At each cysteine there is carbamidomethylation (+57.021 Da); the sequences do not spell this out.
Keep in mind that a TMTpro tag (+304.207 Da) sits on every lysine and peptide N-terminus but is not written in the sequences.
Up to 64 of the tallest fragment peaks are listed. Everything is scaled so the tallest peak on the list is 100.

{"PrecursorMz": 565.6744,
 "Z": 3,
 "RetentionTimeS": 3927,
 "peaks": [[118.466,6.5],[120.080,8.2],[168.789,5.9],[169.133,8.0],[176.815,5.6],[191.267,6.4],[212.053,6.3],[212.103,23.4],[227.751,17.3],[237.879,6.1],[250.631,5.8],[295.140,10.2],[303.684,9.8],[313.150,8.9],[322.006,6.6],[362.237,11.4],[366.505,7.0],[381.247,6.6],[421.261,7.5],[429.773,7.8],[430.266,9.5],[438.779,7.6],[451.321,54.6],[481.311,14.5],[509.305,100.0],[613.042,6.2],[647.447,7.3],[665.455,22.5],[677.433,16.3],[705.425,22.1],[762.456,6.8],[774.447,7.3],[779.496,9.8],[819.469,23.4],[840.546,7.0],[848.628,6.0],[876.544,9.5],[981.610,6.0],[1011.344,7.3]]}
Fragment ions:
120.08: immonium F
212.10: internal NP
295.14: internal PNT-H2O
313.15: internal PNT
362.24: b1
381.25: y4-H2O(2+)
429.77: y5-H2O(2+)
430.27: y5-NH3(2+)
438.78: y5(2+)
451.32: y1
481.31: a2
509.31: b2
647.45: y3-H2O
665.46: y3
677.43: a4
705.43: b4
779.50: y4
819.47: b5
876.54: y5
Leading candidate: GFPVNPNTLK [confident]
Mods: only the fixed ones
Chemical formula: C66[13C]14H129N15[15N]4O20
Precursor error: +0.1 ppm
Matched intensity: 72%
Backbone bonds with an ion: 7 of 9
Protein: Pleckstrin homology-like domain family B member 2 (PHLDB2, Q86SQ0)
Location: 819-828
Protein's organism: Homo sapiens
Measured neutral mass: 1694.001 Da

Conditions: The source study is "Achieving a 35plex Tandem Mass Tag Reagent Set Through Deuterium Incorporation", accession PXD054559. The sample originates from Homo sapiens. The study extends TMTpro isobaric tagging to a 35-plex set by adding deuterium-containing reporter variants, normalising non-deuterated and deuterated channels as separate sub-plexes joined by a bridge channel. The approach was applied to compare protein expression between human cell lines and to a cysteine chemoproteomics experiment for compounds binding Pin1 cysteine-113. Proteolytic enzyme: trypsin. Fragmentation type: HCD.